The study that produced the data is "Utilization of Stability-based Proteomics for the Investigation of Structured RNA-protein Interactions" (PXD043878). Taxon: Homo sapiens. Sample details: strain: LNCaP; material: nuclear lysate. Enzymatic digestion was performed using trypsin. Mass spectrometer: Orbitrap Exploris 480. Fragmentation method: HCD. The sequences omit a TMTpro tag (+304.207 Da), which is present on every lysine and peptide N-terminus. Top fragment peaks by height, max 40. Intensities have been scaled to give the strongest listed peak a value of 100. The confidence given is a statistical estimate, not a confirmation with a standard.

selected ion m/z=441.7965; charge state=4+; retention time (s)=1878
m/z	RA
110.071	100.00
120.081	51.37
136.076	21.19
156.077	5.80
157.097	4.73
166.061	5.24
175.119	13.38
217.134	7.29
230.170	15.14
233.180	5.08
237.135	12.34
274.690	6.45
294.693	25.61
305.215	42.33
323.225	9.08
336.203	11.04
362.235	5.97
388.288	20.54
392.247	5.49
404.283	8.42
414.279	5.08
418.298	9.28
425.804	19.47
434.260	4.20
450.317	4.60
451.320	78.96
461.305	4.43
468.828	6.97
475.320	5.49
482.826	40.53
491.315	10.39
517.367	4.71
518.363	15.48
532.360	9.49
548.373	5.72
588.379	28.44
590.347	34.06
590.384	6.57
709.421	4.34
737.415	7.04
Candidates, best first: {"LKNVIHK": 0.99}
PTMs: only the fixed ones
Formula: C63[13C]21H145N15[15N]6O18
Calculated mass: 1763.1603 Da
Matched intensity: 52%
Cleavages seen: 6 of 6
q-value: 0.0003
Source protein: Eukaryotic translation initiation factor 3 subunit B (EIF3B, P55884)
Residues: 203-209
Organism: Homo sapiens
Order taken from the database: none
Identified fragments: 451.320 (y1), 588.379 (y2), 294.693 (y2²⁺), 418.298 (b1), 425.804 (b2²⁺), 482.826 (b3²⁺), 532.360 (b4²⁺), 110.071 (immonium H), 305.215 (cleaved tag)